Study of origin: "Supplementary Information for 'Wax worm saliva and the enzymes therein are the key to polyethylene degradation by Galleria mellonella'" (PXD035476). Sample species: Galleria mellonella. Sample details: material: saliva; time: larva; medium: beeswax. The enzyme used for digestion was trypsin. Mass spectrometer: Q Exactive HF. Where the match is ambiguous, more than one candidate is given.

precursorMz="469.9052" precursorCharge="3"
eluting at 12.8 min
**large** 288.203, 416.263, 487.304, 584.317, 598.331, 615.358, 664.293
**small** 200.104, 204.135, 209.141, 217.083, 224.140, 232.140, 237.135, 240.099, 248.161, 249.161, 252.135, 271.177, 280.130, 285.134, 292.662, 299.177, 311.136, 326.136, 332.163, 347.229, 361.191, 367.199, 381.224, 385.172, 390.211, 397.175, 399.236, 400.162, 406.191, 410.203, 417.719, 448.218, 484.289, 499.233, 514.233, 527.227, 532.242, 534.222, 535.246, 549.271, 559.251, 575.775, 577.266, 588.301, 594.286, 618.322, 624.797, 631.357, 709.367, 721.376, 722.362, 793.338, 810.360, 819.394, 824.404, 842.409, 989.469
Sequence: SEK[Carbamidomethyl]FDEQAQLR (0.25); alternatively [Carbamidomethyl]-SEKFDEQAQLR (0.10)
The fragments leave the site open.
Observed mass: 1406.694 Da
What each peak is for the first candidate: 288.20 is y(2), 416.26 is y(3), 487.30 is y(4), 615.36 is y(5), 217.08 is b(2), 549.27 is b(4), 664.29 is b(5), 793.34 is b(6), 397.18 is b(6)^2+, 271.18 is y(2)-NH3, 399.24 is y(3)-NH3, 598.33 is y(5)-NH3, 842.41 is y(7)-NH3, 989.47 is y(8)-NH3, 385.17 is b(3)-NH3, 532.24 is b(4)-NH3, 200.10 is internal-QA, 448.22 is internal-K[Carbamidomethyl]FD, 577.27 is internal-EK[Carbamidomethyl]FD